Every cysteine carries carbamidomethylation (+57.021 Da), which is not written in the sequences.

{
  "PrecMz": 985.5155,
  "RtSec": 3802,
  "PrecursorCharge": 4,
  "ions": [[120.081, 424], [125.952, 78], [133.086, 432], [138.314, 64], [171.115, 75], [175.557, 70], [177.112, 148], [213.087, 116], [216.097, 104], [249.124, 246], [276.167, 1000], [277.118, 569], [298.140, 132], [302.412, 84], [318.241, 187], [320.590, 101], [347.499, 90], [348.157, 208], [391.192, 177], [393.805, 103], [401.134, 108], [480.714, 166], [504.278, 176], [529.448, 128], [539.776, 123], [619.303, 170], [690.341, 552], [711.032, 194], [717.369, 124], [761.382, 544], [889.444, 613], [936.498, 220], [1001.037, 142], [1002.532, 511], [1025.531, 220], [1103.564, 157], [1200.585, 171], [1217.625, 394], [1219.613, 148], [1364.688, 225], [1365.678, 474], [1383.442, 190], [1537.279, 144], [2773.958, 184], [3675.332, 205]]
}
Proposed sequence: FEAPEALFQPHLINVEGVGVAELLFNTIQAADIDTR selected as M+1 (80%)
What each peak is:
ion	m/z
imm(F)	120.08
internal-VA	171.12
internal-NT	216.10
a2	249.12
y2	276.17
b2	277.12
internal-EAP	298.14
b3	348.16
y3	391.19
y4	504.28
y5	619.30
y6	690.34
y7	761.38
y8	889.44
y17-H2O++	936.50
y9	1002.53
y10	1103.56
y11-NH3	1200.59
y11	1217.63
y12	1364.69

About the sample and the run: This sample is of Homo sapiens origin. Digestion protease: trypsin. Peptide fragmentation: HCD.